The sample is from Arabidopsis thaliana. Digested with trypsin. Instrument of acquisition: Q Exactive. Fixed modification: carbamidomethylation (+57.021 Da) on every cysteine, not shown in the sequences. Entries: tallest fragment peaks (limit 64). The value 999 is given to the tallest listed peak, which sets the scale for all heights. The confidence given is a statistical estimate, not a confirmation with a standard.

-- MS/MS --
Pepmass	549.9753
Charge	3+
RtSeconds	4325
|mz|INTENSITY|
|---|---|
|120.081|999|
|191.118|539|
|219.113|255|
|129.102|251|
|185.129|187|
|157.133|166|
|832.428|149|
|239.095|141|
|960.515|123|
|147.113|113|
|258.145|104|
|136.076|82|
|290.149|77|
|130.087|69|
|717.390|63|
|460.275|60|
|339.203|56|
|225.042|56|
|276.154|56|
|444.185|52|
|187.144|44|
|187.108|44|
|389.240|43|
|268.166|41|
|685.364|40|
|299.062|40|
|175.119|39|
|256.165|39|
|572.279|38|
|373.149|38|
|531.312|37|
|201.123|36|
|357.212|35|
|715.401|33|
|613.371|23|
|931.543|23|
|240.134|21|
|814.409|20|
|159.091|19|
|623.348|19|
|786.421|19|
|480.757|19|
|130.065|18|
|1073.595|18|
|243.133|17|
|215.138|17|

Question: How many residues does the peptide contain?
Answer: 15 amino acid residues.

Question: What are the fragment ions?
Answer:
  120.081 imm(F)
  129.102 y1-18
  130.087 y1-17
  147.113 y1
  157.133 AL-28 internal
  159.091 imm(W)
  185.129 AL internal
  187.144 TI-28 internal
  191.118 a2
  215.138 TI internal
  219.113 b2
  243.133 LE internal
  256.165 ALA internal
  258.145 y2-18
  276.154 y2
  290.149 b3
  357.212 IKD internal
  373.149 DWA internal
  389.240 y3
  444.185 DWAA internal
  460.275 y4
  480.757 y8^2
  531.312 y5
  623.348 y11^2
  715.401 y13^2
  717.390 y6
  814.409 y7-18
  832.428 y7
  960.515 y8
  1073.595 y9

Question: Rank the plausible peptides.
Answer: AFALATIKDWAALEK
Confidence: secure, 99%

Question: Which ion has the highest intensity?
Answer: m/z 120.081 represents imm(F), namely the immonium ion of phenylalanine.

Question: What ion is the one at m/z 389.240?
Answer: Peak m/z 389.240 -> y3: the last 3 residues (LEK), charge 1+.

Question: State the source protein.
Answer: Protein VACUOLELESS1 (VCL1, Q93VQ0), residues 753 to 767; it is shared, with other genes numbering 3.